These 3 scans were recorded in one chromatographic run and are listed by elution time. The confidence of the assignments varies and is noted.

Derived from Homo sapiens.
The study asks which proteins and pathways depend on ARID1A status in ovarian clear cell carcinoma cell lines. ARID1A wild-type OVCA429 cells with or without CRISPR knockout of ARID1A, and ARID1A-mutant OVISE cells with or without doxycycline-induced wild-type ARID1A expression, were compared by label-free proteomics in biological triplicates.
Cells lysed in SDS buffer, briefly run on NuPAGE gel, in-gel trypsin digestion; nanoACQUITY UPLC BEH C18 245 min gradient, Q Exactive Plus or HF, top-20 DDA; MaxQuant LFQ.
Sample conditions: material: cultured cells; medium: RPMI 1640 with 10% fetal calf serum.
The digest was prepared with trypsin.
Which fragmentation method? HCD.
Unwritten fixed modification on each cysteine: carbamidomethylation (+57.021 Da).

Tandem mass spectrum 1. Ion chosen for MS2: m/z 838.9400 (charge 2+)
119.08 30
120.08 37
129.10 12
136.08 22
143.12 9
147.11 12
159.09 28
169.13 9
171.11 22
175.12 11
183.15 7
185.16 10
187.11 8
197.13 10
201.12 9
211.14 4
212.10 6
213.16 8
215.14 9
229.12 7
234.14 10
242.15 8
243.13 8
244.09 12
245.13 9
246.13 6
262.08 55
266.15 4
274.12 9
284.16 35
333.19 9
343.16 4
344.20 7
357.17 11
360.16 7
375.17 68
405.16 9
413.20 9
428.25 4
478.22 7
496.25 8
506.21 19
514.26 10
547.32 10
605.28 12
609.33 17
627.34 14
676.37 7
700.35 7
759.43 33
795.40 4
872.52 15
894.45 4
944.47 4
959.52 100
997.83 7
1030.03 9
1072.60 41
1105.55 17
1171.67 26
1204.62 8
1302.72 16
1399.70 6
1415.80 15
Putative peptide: TCLMVLPSVQ[+0.9840]TIWK (confident, 99%)
Chemical formula: C76H125N17O21S2; Theoretical neutral mass: 1675.8677 Da; Precursor mass error: -1.4 ppm; Precursor neutral mass: 1675.865 Da
Interpreted peaks:
ion	m/z
y1-H2O	129.10
y1	147.11
imm W	159.09
int. LP-CO	183.15
int. VL-CO	185.16
int. SV	187.11
int. TI-H2O	197.13
int. VQ[+0.9840]-CO	201.12
int. LP	211.14
int. VL	213.16
int. TI	215.14
int. VQ[+0.9840]	229.12
int. LM	245.13
int. CL-CO	246.13
b2	262.08
int. PSV-H2O	266.15
int. CL	274.12
int. PSV	284.16
y2	333.19
int. LMV	344.20
b3	375.17
int. CLM	405.16
int. PSVQ[+0.9840]	413.20
a4	478.22
b4	506.21
y4	547.32
b5	605.28
int. PSVQ[+0.9840]TI	627.34
y5	676.37
b6-H2O	700.35
y8	959.52
y9	1072.60
y10	1171.67
y11	1302.72
y12	1415.80

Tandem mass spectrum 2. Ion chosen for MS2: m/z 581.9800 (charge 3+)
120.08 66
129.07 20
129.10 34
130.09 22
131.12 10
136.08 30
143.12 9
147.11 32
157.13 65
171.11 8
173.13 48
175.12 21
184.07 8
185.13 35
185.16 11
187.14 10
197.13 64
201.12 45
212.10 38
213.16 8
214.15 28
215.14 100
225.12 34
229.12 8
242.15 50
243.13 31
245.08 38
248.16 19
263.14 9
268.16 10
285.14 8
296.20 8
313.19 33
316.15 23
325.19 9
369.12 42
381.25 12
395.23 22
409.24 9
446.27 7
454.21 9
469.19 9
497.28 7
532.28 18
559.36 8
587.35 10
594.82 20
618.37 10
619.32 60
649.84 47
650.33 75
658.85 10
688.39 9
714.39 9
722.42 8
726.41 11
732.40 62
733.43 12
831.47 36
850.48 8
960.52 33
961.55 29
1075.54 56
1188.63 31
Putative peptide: ELAIQIDEVLSHFTK with an M+1 precursor (fairly confident, 85%); or ELAIQ[+0.9840]IDEVLSHFTK (doubtful, 5%)
Chemical formula: C79H127N19O25; Theoretical neutral mass: 1741.9251 Da; Precursor neutral mass: 1742.918 Da (M+1 peak)
Interpreted peaks under the best match:
ion	m/z
imm F	120.08
y1-H2O	129.10
y1-NH3	130.09
y1	147.11
int. LA-CO	157.13
int. LS-CO	173.13
int. LA	185.13
int. VL-CO	185.16
int. LS	201.12
int. VL	213.16
int. IQ-CO	214.15
a2	215.14
b2-H2O	225.12
int. ID	229.12
int. IQ	242.15
b2	243.13
int. DE	245.08
y2	248.16
int. HF	285.14
int. AIQ	313.19
y3	395.23
b4-H2O	409.24
y4	532.28
y10++	594.82
y5	619.32
y11-H2O++	649.84
y11-NH3++	650.33
y11++	658.85
y6-H2O	714.39
y6	732.40
y7	831.47
y8	960.52
y9	1075.54
y10	1188.63

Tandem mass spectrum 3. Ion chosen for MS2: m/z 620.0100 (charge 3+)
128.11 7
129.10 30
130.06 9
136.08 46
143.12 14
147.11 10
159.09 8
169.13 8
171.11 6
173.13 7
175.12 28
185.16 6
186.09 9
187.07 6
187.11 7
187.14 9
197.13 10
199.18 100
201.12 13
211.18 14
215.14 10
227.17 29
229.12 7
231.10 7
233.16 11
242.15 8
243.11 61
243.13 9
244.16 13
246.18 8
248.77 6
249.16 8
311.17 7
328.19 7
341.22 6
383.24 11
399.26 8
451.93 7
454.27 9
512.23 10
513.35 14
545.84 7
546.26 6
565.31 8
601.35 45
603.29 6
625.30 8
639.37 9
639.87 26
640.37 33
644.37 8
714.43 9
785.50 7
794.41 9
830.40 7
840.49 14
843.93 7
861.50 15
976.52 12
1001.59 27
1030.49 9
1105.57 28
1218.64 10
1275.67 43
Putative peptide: LLGGQ[+0.9840]IGLEDFIFAHVK (tentative, 50%); or LLGGQIGLEDFIFAHVK with an M+1 precursor (tentative, 45%)
Precursor neutral mass: 1857.008 Da
Interpreted peaks under the best match:
ion	m/z
y1-H2O	129.10
y1	147.11
a2	199.18
b2	227.17
y2	246.18
b4	341.22
y3	383.24
y4	454.27
y5	601.35
b7	640.37
y6	714.43
y7	861.50
y8	976.52
y9	1105.57
y10	1218.64
y11	1275.67